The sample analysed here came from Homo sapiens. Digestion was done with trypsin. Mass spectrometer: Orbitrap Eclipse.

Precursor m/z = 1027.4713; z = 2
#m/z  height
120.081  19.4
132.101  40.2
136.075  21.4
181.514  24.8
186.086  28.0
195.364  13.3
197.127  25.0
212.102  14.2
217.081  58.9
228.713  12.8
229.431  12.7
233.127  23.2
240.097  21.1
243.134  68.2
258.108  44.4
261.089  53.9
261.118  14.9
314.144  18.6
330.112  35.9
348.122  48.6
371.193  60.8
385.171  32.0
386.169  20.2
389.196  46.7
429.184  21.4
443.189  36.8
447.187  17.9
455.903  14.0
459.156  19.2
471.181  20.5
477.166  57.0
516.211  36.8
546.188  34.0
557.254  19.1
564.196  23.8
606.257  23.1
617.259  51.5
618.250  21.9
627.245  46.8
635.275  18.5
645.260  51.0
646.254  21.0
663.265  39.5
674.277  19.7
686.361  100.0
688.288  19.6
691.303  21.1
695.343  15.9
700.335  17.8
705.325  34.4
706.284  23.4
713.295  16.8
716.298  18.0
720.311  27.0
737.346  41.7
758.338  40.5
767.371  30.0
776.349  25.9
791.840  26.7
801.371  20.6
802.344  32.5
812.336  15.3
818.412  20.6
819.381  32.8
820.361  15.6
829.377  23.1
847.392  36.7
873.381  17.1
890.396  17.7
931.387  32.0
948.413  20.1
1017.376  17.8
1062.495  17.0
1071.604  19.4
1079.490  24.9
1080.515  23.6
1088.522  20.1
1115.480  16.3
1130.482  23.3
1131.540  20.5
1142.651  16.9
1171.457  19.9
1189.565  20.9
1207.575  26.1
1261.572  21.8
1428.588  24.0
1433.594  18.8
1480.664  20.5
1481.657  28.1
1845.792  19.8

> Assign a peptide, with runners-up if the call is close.
SEMESVLAQLDNYGQQEL
How sure: 99%

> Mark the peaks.
y1+ 132.101
immonium Y 136.075
b2+ 217.081
y2-H2O+ 243.134
int. GQQ 314.144
b3-H2O+ 330.112
b3+ 348.122
y3-H2O+ 371.193
int. QQE 386.169
y3+ 389.196
int. GQQE 443.189
int. MESV 447.187
b4-H2O+ 459.156
b4+ 477.166
b5-H2O+ 546.188
y5-NH3+ 557.254
b5+ 564.196
b6-H2O+ 645.260
b6+ 663.265
y6-NH3+ 720.311
y6+ 737.346
b7-H2O+ 758.338
b7+ 776.349
b8-H2O+ 829.377
b8+ 847.392
y8-H2O+ 948.413
y9+ 1079.490
b10+ 1088.522
y10-H2O+ 1189.565
y10+ 1207.575
y11-NH3+ 1261.572
b13+ 1480.664
b13+ isotope 1481.657

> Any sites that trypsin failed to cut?
Missed sites: 0.

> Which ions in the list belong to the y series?
y1, y3, y6, y9 and y10.

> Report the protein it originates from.
Glycine--tRNA ligase (GARS1, P41250), residues 237 to 254.